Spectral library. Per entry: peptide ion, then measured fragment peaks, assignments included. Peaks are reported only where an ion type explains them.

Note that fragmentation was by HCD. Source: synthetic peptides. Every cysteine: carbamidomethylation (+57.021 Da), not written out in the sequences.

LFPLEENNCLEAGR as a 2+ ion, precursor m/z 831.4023
120.0810	20	imm. F
158.0922	2	y1-NH3
175.1196	5	y1
183.1493	57	internal PL-CO
211.1441	35	internal PL
215.1389	2	internal LE-CO
217.1326	2	internal FP-CO
232.1406	13	y2
233.1650	35	a2
243.1329	4	internal LE
245.1286	2	internal FP
259.0923	2	internal EE
261.1598	16	b2
303.1776	25	y3
340.1867	23	internal PLE
358.2138	5	b3
372.1772	2	internal LEE
414.2091	2	y4-H2O
432.2201	19	y4
469.2303	13	internal PLEE
487.2549	2	internal FPLE
545.3049	13	y5
583.2679	5	internal PLEEN
596.2546	2	y10 2+
652.7974	2	y11 2+
653.2999	2	y11 2+ isotope
692.3179	9	y12-H2O 2+
692.8146	17	y12-NH3 2+
697.3136	3	internal PLEENN
701.3252	100	y12 2+
705.3351	19	y6
774.8587	8	y13 2+
802.3525	2	y7-NH3
819.3780	19	y7
916.3901	4	y8-NH3
933.4208	36	y8
1044.4528	5	y9-H2O
1062.4635	46	y9
1173.4939	8	y10-H2O
1174.4896	8	y10-NH3
1191.5055	71	y10
1287.5618	3	y11-NH3
1304.5927	26	y11
1401.6438	47	y12
Conf.: almost certain